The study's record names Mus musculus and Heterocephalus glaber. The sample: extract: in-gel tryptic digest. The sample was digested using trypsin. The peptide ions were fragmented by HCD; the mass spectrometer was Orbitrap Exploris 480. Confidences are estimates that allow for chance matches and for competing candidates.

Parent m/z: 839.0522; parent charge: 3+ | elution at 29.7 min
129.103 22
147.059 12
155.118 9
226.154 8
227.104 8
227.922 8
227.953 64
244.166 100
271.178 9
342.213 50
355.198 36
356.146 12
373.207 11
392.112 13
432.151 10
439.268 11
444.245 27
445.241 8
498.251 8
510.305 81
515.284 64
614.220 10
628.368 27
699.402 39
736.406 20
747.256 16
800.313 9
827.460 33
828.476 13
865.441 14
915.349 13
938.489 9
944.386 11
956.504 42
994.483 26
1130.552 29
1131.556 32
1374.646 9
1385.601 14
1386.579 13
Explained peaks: 129.103: y1-H2O+; 226.154: y2-H2O+; 227.104: internal-PE; 244.166: y2+; 271.178: b3+; 342.213: b4+; 355.198: y3-H2O+; 356.146: internal-PEE; 373.207: y3+; 392.112: internal-EM(ox)D; 439.268: b5+; 444.245: y4+; 498.251: y5-NH3+; 510.305: b6+; 515.284: y5+; 628.368: y6+; 699.402: y7+; 736.406: b8+; 827.460: y8+; 865.441: b9+; 938.489: y9-H2O+; 944.386: b17++; 956.504: y9+; 994.483: b10+; 1130.552: y10+; 1131.556: y10+ 13C; 1385.601: b13+
Leading candidate: KAAAPAPEEEM(ox)DEC(pam)EQALAAEPK [0.90]
Calculated mass: 2514.1254 Da; Precursor error: +3.7 ppm; Intensity explained: 80%; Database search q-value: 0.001; Organism: Mus musculus